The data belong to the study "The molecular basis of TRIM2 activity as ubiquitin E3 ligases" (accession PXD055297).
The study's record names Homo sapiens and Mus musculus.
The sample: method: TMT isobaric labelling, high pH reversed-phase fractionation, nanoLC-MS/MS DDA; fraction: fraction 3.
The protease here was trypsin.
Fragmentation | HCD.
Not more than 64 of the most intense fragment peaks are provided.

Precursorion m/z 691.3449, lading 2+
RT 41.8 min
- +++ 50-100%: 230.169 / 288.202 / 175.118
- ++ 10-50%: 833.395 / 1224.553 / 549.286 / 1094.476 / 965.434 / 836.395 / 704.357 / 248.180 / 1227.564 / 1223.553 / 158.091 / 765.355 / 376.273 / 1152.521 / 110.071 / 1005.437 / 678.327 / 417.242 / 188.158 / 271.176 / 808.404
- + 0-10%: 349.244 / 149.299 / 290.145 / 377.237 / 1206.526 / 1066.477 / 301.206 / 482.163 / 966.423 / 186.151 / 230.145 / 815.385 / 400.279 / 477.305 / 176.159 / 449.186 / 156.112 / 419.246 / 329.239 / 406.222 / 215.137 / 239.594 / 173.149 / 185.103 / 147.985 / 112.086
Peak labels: 175.12 y1+, 288.20 y2+, 417.24 y3+, 704.36 y6+, 833.40 y7+, 1005.44 y9+, 377.24 b1+, 549.29 b3+, 678.33 b4+, 765.36 b5+, 836.40 b6+, 965.43 b7+, 1094.48 b8+, 158.09 y1-NH3+, 271.18 y2-NH3+, 815.39 y7-H2O+, 349.24 a1+, 808.40 a6+, 1066.48 a8+, 112.09 imm. R-NH3, 230.17 tag ion
Match: (tmt)-FGDESAEEIR, very high, 99%
Modified residues: a TMT 6/10/11-plex tag on the N-terminus
Elemental formula: C56[13C]4H93N14[15N]O22
Calculated monoisotopic mass: 1380.6724 Da
Cleavages seen: 8 of 9
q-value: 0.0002
Neutral mass: 1380.675 Da
Order taken from the database: G2-D3